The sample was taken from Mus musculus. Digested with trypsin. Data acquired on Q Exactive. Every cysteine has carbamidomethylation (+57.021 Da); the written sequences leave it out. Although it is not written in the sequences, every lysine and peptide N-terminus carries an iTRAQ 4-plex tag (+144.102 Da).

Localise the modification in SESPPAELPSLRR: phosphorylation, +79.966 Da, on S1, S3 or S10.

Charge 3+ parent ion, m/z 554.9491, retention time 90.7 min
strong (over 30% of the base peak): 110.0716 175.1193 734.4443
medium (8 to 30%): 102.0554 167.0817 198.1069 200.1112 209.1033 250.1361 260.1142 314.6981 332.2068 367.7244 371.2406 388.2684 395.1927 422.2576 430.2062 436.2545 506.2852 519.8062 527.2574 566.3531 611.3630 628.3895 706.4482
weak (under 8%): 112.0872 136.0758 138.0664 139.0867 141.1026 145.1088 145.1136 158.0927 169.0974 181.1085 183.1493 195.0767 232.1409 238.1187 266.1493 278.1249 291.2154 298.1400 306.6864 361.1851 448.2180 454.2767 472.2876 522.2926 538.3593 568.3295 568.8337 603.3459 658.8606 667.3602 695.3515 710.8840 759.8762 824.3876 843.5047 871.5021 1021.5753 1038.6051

The modification is placed on S3, which gives SES[Phospho]PPAELPSLRR. Modification at S3 explains b1 at 232.1409 and b2 at 361.1851; modification at S1 does not. Localization to S3 is in line with y5^2 at 314.6981, y6^2 at 371.2406 and y5 at 628.3895; localization to S10 is not.

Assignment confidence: 0.99
Matched peaks: 102.0554 is E immonium, 112.0872 is R-17 immonium, 145.1088 is whole tag, 158.0927 is y1-17, 175.1193 is y1, 232.1409 is b1, 266.1493 is int(PPA), 298.1400 is int(PAE), 314.6981 is y5^2, 361.1851 is b2, 371.2406 is y6^2, 395.1927 is int(PPAE), 430.2062 is b3-98, 454.2767 is int(PSLR), 519.8062 is y9^2, 522.2926 is precursor-98^3, 527.2574 is b4-98, 568.3295 is y10^2, 611.3630 is y5-17, 628.3895 is y5, 667.3602 is y12-98^2, 695.3515 is b6-98, 824.3876 is b7-98, 1021.5753 is y9-17, 1038.6051 is y9